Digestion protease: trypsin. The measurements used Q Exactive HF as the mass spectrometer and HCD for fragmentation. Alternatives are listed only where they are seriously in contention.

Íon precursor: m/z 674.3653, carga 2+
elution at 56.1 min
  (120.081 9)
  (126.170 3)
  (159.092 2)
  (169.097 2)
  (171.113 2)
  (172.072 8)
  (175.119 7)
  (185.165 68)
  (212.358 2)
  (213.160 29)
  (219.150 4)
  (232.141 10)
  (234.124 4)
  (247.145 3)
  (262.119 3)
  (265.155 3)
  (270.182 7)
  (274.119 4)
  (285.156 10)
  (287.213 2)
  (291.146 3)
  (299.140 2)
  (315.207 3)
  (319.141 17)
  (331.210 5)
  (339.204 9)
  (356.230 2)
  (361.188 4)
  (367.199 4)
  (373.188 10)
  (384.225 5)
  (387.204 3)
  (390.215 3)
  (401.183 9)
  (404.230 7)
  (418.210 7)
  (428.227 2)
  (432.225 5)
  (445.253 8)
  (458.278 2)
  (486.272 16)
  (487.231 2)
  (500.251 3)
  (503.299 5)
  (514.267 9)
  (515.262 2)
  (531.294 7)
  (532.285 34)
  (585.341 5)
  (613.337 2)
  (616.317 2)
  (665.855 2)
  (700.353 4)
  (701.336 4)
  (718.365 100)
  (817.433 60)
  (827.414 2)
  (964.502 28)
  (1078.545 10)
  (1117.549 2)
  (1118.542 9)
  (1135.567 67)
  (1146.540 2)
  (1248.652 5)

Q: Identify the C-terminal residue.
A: R (arginine).

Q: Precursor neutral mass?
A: M = (m/z − 1.00728) × 2 = 1346.716 Da.

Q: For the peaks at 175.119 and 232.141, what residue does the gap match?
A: Taking the difference yields 57.022, in agreement with glycine (G), residue mass 57.021.

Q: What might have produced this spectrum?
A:
  VIGNFVWSNVGR - high

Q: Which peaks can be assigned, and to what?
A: 120.08 [immonium F], 159.09 [immonium W], 171.11 [internal IG], 172.07 [internal GN], 175.12 [y1], 185.17 [a2], 213.16 [b2], 219.15 [internal FV-CO], 232.14 [y2], 234.12 [internal NF-CO], 247.15 [internal FV], 262.12 [internal NF], 270.18 [b3], 274.12 [internal WS], 285.16 [internal IGN], 319.14 [internal GNF], 331.21 [y3], 356.23 [a4], 361.19 [internal NFV], 367.20 [b4-NH3], 373.19 [internal VWS], 384.23 [b4], 418.21 [internal GNFV], 428.23 [y4-NH3], 432.23 [internal IGNF], 445.25 [y4], 487.23 [internal VWSN], 503.30 [a5], 514.27 [b5-NH3], 515.26 [y5-NH3], 531.29 [b5], 532.29 [y5], 613.34 [b6-NH3], 616.32 [y11-NH3^2], 665.86 [parent-NH3^2], 700.35 [y6-H2O], 701.34 [y6-NH3], 718.37 [y6], 817.43 [y7], 964.50 [y8], 1078.55 [y9], 1117.55 [y10-H2O], 1118.54 [y10-NH3], 1135.57 [y10], 1248.65 [y11]

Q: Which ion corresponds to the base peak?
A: The peak at m/z 718.365 is y6: the last 6 residues (WSNVGR), charge 1+.

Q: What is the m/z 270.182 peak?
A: You are looking at b3 at m/z 270.182, which corresponds to the first 3 residues (VIG), charge 1+.